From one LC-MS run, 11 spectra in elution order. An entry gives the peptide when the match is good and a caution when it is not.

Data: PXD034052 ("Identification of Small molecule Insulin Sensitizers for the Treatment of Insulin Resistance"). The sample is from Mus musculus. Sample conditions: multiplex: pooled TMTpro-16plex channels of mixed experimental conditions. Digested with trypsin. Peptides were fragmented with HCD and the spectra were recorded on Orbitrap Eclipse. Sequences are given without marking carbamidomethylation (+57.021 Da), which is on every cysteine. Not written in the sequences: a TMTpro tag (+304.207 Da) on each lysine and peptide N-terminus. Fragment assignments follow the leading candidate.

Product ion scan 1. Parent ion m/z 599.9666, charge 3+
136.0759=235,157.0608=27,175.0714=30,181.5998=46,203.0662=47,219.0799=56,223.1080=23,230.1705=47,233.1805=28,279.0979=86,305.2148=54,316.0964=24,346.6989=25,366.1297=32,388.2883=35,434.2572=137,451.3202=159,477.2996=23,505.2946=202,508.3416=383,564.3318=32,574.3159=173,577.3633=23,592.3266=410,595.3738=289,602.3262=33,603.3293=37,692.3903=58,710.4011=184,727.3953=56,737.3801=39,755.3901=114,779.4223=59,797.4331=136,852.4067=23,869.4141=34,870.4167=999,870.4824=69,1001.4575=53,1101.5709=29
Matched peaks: {"451.3202": "y1 +K", "508.3416": "y2 +G", "595.3738": "y3 +S", "710.4011": "y4 +D", "797.4331": "y5 +S", "434.2572": "b1 +E", "505.2946": "b2 +A", "592.3266": "b3 +S", "755.3901": "b4 +Y", "870.4167": "b5 +D", "1001.4575": "b6 +M", "577.3633": "y3-H2O", "692.3903": "y4-H2O", "346.6989": "y4-H2O^2+", "779.4223": "y5-H2O", "574.3159": "b3-H2O", "737.3801": "b4-H2O", "852.4067": "b5-H2O", "477.2996": "a2", "564.3318": "a3", "727.3953": "a4", "175.0714": "internal-SD-CO", "203.0662": "internal-SD", "219.0799": "internal-MS", "279.0979": "internal-YD", "366.1297": "internal-SYD", "136.0759": "imm. Y", "305.2148": "intact tag"}
Peptide matches:
1) EASYDMSDSGK, probability 0.99
Calculated mass: 1796.8748 Da
Matched intensity: 91%
Residues whose order the peaks leave open: none

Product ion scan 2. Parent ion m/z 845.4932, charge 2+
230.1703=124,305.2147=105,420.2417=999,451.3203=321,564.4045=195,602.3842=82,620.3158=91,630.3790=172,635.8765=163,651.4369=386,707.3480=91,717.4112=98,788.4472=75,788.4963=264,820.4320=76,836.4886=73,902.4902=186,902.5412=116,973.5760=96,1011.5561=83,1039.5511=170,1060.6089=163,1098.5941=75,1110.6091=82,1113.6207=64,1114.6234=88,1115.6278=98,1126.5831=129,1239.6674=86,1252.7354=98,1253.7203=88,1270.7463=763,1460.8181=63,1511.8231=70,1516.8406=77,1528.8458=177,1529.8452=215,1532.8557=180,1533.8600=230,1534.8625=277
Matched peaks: {"451.3203": "y1 +K", "564.4045": "y2 +L", "651.4369": "y3 +S", "788.4963": "y4 +H", "902.5412": "y5 +N", "973.5760": "y6 +A", "1060.6089": "y7 +S", "1270.7463": "y9 +PL", "635.8765": "y9^2+", "420.2417": "b1 +D", "630.3790": "b3 +PL", "717.4112": "b4 +S", "788.4472": "b5 +A", "902.4902": "b6 +N", "1039.5511": "b7 +H", "1126.5831": "b8 +S", "1239.6674": "b9 +L", "1252.7354": "y9-H2O", "1253.7203": "y9-NH3", "602.3842": "a3", "1011.5561": "a7", "1098.5941": "a8", "836.4886": "prec-H2O^2+", "620.3158": "internal-PLSANH", "305.2147": "intact tag"}
Peptide matches:
1) DPLSANHSLK, probability 0.99
Calculated mass: 1688.9707 Da
Matched intensity: 73%
Residues whose order the peaks leave open: P2-L3

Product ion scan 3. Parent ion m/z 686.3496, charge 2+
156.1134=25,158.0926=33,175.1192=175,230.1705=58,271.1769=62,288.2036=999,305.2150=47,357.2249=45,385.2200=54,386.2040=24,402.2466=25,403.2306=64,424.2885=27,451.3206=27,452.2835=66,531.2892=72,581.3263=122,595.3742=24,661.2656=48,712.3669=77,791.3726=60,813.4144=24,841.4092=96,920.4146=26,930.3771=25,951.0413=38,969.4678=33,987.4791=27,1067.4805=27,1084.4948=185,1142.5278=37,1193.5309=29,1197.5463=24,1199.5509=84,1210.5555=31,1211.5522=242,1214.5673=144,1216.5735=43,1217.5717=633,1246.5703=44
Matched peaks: {"175.1192": "y1 +R", "288.2036": "y2 +L", "403.2306": "y3 +N(deam)", "531.2892": "y4 +Q", "791.3726": "y6 +ME", "920.4146": "y7 +E", "452.2835": "b1 +F", "581.3263": "b2 +E", "712.3669": "b3 +M", "841.4092": "b4 +E", "969.4678": "b5 +Q", "1084.4948": "b6 +N(deam)", "158.0926": "y1-NH3", "271.1769": "y2-NH3", "385.2200": "y3-H2O", "386.2040": "y3-NH3", "424.2885": "a1", "813.4144": "a4", "305.2150": "intact tag"}
Peptide matches:
1) FEMEQN(deam)LR, probability 0.99
Calculated mass: 1370.6825 Da
Matched intensity: 57%
Residues whose order the peaks leave open: none

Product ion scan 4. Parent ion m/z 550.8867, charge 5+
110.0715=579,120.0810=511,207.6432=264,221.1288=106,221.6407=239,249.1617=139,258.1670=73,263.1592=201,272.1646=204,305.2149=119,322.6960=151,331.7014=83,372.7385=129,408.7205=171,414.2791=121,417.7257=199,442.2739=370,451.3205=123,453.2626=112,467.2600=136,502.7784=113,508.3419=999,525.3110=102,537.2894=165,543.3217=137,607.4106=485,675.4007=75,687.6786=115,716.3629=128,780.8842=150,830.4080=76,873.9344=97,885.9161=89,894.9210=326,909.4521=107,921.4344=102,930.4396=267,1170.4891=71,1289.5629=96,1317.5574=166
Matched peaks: {"451.3205": "y1 +K", "508.3419": "y2 +G", "607.4106": "y3 +V", "372.7385": "y4^2+ +H", "780.8842": "y12^2+", "873.9344": "y14^2+ +SV", "909.4521": "y15^2+ +A", "687.6786": "y18^3+ +SGV", "442.2739": "b1 +H", "221.6407": "b1^2+", "543.3217": "b2 +T", "272.1646": "b2^2+", "417.7257": "b5^2+ +FSG", "467.2600": "b6^2+ +V", "502.7784": "b7^2+ +A", "830.4080": "b14^2+", "894.9210": "b15^2+ +E", "930.4396": "b16^2+ +A", "525.3110": "b2-H2O", "263.1592": "b2-H2O^2+", "408.7205": "b5-H2O^2+", "537.2894": "b8-H2O^2+", "885.9161": "b15-H2O^2+", "921.4344": "b16-H2O^2+", "414.2791": "a1", "110.0715": "imm. H", "120.0810": "imm. F", "305.2149": "intact tag"}
Peptide matches:
1) HTFSGVASVESSSGEAFHVGK, carrying a sodium ion in place of a proton (+21.982 Da) at an undetermined site, probability 0.90

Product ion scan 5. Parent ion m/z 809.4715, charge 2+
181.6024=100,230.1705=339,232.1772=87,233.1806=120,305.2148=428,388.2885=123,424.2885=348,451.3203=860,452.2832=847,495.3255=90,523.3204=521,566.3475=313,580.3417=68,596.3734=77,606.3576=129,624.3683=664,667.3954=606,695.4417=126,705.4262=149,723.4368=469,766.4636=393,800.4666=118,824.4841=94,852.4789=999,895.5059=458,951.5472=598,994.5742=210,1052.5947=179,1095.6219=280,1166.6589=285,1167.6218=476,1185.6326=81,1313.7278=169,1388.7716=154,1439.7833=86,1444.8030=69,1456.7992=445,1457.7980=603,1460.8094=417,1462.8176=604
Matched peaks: {"451.3203": "y1 +K", "566.3475": "y2 +D", "667.3954": "y3 +T", "766.4636": "y4 +V", "895.5059": "y5 +E", "994.5742": "y6 +V", "1095.6219": "y7 +T", "1166.6589": "y8 +A", "452.2832": "b1 +F", "523.3204": "b2 +A", "624.3683": "b3 +T", "723.4368": "b4 +V", "852.4789": "b5 +E", "951.5472": "b6 +V", "1052.5947": "b7 +T", "1167.6218": "b8 +D", "606.3576": "b3-H2O", "705.4262": "b4-H2O", "424.2885": "a1", "495.3255": "a2", "596.3734": "a3", "695.4417": "a4", "824.4841": "a5", "800.4666": "prec-H2O^2+", "305.2148": "intact tag"}
Peptide matches:
1) FATVEVTDK, probability 0.99
Calculated mass: 1616.9271 Da
Matched intensity: 74%
Residues whose order the peaks leave open: none

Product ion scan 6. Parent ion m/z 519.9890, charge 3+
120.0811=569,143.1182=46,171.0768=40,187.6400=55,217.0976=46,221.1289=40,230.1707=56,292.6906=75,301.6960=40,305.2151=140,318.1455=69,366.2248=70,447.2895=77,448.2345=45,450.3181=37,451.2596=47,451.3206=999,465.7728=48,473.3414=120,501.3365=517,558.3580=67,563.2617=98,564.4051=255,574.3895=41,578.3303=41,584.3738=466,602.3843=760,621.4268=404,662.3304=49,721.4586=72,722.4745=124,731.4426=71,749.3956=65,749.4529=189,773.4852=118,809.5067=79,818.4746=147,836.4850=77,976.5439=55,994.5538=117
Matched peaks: {"451.3206": "y1 +K", "564.4051": "y2 +I", "621.4268": "y3 +G", "722.4745": "y4 +T", "809.5067": "y5 +S", "501.3365": "b2 +PV", "602.3843": "b3 +T", "749.4529": "b4 +F", "836.4850": "b5 +S", "994.5538": "b7 +TG", "584.3738": "b3-H2O", "731.4426": "b4-H2O", "818.4746": "b5-H2O", "976.5439": "b7-H2O", "473.3414": "a2", "574.3895": "a3", "721.4586": "a4", "120.0811": "imm. F", "305.2151": "intact tag"}
Peptide matches:
1) PVTFSTGIK, probability 0.99
Calculated mass: 1556.9423 Da
Matched intensity: 81%
Residues whose order the peaks leave open: P1-V2

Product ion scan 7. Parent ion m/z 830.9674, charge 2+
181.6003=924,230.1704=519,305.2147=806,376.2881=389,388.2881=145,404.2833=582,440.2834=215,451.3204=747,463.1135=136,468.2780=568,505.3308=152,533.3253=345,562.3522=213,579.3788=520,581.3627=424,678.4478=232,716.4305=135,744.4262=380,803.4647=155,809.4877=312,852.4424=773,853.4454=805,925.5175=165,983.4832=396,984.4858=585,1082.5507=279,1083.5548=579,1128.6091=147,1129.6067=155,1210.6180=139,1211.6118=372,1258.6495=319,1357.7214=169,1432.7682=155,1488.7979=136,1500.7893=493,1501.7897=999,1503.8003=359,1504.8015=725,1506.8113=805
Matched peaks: {"451.3204": "y1 +K", "579.3788": "y2 +Q", "678.4478": "y3 +V", "809.4877": "y4 +M", "1128.6091": "y7 +GFD", "404.2833": "b1 +V", "533.3253": "b2 +E", "852.4424": "b5 +GFD", "983.4832": "b6 +M", "1082.5507": "b7 +V", "1210.6180": "b8 +Q", "376.2881": "a1", "505.3308": "a2", "562.3522": "a3", "305.2147": "intact tag", "853.4454": "b5 iso1", "1129.6067": "y7 iso1"}
Peptide matches:
1) VEGFDMVQK, probability 0.99
Calculated mass: 1659.9151 Da
Matched intensity: 43%
Residues whose order the peaks leave open: G3-D5

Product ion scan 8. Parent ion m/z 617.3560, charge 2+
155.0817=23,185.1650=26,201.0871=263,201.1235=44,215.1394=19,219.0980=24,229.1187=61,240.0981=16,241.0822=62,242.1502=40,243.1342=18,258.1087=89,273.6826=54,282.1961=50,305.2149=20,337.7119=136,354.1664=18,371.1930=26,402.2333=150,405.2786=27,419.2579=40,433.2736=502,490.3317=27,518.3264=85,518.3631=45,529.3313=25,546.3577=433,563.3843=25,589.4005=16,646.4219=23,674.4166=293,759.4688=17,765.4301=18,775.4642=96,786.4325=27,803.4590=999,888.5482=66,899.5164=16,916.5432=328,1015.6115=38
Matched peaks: {"219.0980": "y2 +EA", "433.2736": "b1 +Q", "546.3577": "b2 +I", "674.4166": "b3 +Q", "803.4590": "b4 +E", "916.5432": "b5 +L", "1015.6115": "b6 +V", "201.0871": "y2-H2O", "529.3313": "b2-NH3", "786.4325": "b4-NH3", "899.5164": "b5-NH3", "405.2786": "a1", "518.3631": "a2", "646.4219": "a3", "775.4642": "a4", "888.5482": "a5", "201.1235": "internal-VE-CO", "215.1394": "internal-EL-CO", "229.1187": "internal-VE", "240.0981": "internal-QE-H2O", "242.1502": "internal-IQ", "243.1342": "internal-EL", "258.1087": "internal-QE", "371.1930": "internal-IQE", "305.2149": "intact tag"}
Peptide matches:
1) QIQELVEA, probability 0.99
Calculated mass: 1232.6937 Da
Matched intensity: 83%
Residues whose order the peaks leave open: E7-A8

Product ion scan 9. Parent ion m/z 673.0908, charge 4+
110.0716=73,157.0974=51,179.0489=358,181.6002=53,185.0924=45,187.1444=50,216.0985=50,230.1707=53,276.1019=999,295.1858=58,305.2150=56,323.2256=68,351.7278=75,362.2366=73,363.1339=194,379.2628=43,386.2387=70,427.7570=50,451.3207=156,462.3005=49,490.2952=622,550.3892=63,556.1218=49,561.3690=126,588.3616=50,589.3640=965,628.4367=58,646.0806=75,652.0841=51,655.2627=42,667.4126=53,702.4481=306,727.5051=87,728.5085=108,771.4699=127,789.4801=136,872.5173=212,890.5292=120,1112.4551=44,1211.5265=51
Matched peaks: {"179.0489": "y1 +C", "276.1019": "y2 +P", "363.1339": "y3 +S", "362.2366": "b1 +G", "490.2952": "b2 +Q", "589.3640": "b3 +V", "702.4481": "b4 +L", "789.4801": "b5 +S", "890.5292": "b6 +T", "1211.5265": "y11-H2O", "771.4699": "b5-H2O", "872.5173": "b6-H2O", "462.3005": "a2", "561.3690": "a3", "157.0974": "internal-SP-CO", "185.0924": "internal-SP", "216.0985": "internal-NT", "110.0716": "imm. H", "305.2150": "intact tag"}
Peptide matches:
1) GQVLSTINTNQMNNSHAVISPC, probability 0.90
Calculated mass: 2688.3284 Da
Matched intensity: 77%
Residues whose order the peaks leave open: I7-I19

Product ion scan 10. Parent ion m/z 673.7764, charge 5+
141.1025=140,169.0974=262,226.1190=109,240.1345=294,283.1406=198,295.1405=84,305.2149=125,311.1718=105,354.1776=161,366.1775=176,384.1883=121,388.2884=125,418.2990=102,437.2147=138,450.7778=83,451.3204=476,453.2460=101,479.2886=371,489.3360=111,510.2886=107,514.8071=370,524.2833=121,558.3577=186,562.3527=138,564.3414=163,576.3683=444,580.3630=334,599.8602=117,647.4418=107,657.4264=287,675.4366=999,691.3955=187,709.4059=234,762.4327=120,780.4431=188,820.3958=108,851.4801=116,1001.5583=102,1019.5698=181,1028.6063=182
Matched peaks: no ion series assigned
Peptide matches: none found

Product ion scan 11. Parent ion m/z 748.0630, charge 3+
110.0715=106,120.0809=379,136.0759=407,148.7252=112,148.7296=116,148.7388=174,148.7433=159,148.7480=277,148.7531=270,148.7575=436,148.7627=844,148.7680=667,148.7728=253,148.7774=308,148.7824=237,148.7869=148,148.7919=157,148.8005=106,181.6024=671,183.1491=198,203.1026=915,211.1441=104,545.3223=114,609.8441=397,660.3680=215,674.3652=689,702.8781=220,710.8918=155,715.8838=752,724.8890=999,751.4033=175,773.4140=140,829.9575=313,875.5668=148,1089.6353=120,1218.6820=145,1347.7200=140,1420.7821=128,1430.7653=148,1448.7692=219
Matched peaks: {"203.1026": "y2 +PS", "1089.6353": "b6", "545.3223": "b6^2+", "1218.6820": "b7 +E", "609.8441": "b7^2+", "1347.7200": "b8 +E", "674.3652": "b8^2+", "1448.7692": "b9 +T", "724.8890": "b9^2+", "773.4140": "b10^2+ +P", "829.9575": "b11^2+ +L", "1430.7653": "b9-H2O", "715.8838": "b9-H2O^2+", "1420.7821": "a9", "183.1491": "internal-PL-CO", "211.1441": "internal-PL", "120.0809": "imm. F", "136.0759": "imm. Y"}
Peptide matches:
1) RLETVWEETPLYFAPS, probability 0.90
Calculated mass: 2241.1642 Da
Matched intensity: 51%
Residues whose order the peaks leave open: R1-W6, Y12-A14, P15-S16